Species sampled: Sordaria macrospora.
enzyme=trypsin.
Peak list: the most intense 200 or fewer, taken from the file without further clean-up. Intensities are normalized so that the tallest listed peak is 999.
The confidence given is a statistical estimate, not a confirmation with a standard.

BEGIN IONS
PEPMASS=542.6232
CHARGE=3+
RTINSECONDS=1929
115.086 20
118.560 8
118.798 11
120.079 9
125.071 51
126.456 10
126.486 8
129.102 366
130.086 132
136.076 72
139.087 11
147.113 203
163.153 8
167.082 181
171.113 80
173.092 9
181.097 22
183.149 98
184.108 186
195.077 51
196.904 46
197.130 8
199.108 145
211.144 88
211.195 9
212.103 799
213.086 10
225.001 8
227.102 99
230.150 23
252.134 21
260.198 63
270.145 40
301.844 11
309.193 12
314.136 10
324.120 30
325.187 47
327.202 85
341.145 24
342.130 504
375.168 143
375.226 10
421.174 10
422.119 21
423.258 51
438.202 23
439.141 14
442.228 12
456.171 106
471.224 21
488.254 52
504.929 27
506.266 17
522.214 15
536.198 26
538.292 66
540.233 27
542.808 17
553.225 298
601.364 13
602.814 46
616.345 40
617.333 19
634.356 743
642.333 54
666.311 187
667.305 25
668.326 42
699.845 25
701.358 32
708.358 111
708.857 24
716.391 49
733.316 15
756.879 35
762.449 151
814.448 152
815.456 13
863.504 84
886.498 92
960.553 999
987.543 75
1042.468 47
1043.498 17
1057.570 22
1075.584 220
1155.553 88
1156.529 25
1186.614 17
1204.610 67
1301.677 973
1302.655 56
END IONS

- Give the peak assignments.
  [(147.113, "y1"), (260.198, "y2"), (423.258, "y3"), (634.356, "y5"), (762.449, "y6"), (863.504, "y7"), (960.553, "y8"), (1075.584, "y9"), (538.292, "y9^2"), (1204.610, "y10"), (602.814, "y10^2"), (1301.677, "y11"), (708.358, "y12^2"), (756.879, "y13^2"), (504.929, "y13^3"), (211.144, "b2"), (325.187, "b3"), (666.311, "b6"), (129.102, "y1-H2O"), (130.086, "y1-NH3"), (617.333, "y5-NH3"), (1057.570, "y9-H2O"), (1186.614, "y10-H2O"), (642.333, "y11-H2O^2"), (699.845, "y12-NH3^2"), (183.149, "a2"), (171.113, "internal PT-CO"), (181.097, "internal PT-H2O"), (184.108, "internal PN-CO"), (199.108, "internal PT"), (212.103, "internal PN"), (213.086, "internal DP"), (227.102, "internal PE"), (230.150, "internal TK"), (309.193, "internal PTK-H2O"), (314.136, "internal DPT"), (324.120, "internal PED-H2O"), (327.202, "internal PTK"), (341.145, "internal NPE"), (342.130, "internal PED"), (375.168, "internal PNY"), (438.202, "internal PNPE"), (442.228, "internal DPTK"), (456.171, "internal NPED"), (540.233, "internal PEDPT"), (553.225, "internal PNPED"), (668.326, "internal PEDPTK"), (701.358, "internal PTKPNY"), (136.076, "imm. Y"), (708.857, "y12^2 M+1")]

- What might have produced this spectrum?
  IPNPEDPTKPNYLK
Confidence in the match: high, 99%